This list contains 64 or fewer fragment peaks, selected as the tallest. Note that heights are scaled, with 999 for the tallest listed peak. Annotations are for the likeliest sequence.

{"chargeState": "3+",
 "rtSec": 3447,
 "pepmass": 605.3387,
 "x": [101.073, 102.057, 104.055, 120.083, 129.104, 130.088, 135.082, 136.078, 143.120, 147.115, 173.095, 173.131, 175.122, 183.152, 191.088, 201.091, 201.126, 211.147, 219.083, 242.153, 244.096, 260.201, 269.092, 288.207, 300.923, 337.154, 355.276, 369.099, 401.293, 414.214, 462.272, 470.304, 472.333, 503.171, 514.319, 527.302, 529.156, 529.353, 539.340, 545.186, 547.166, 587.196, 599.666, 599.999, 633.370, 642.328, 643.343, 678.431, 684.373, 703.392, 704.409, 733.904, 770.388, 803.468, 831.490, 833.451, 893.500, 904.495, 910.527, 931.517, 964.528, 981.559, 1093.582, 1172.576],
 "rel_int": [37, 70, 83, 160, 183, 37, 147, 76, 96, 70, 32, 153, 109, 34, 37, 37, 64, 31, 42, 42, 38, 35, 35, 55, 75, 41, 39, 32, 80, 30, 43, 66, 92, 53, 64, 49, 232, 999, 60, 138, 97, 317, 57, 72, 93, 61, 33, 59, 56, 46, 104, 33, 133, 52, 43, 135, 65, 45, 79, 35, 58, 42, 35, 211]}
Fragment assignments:
y1: 175.122
y2: 288.207
y3: 401.293
y4: 472.333
y5: 529.353
y9: 910.527
y10: 981.559
b3: 355.276
b4: 470.304
b5: 633.370
b6: 704.409
b7: 833.451
b8: 904.495
b11: 1172.576
y9-NH3: 893.500
y10-NH3: 964.528
y11-NH3: 1093.582
prec-NH3³⁺: 599.666
int(AE-CO): 173.095
int(AE): 201.091
int(IGA): 242.153
int(GD(-18.01)N): 269.092
Imm-E: 102.057
Imm-Y: 136.078
prec-NH3³⁺ iso1: 599.999
Best match: KLLDYAEAGD(-18.01)NIGALLR [0.85]
Monoisotopic mass: 1812.9734 Da; Mass error: +11.5 ppm; Cleavages seen: 12 of 16; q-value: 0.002; Protein's organism: Brochothrix thermosphacta

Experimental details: Sample details: material: bacterial cells; medium: meat simulation medium; time: exponential growth phase. Cleavage enzyme: trypsin. Acquisition details: instrument Q Exactive HF-X, fragmentation HCD.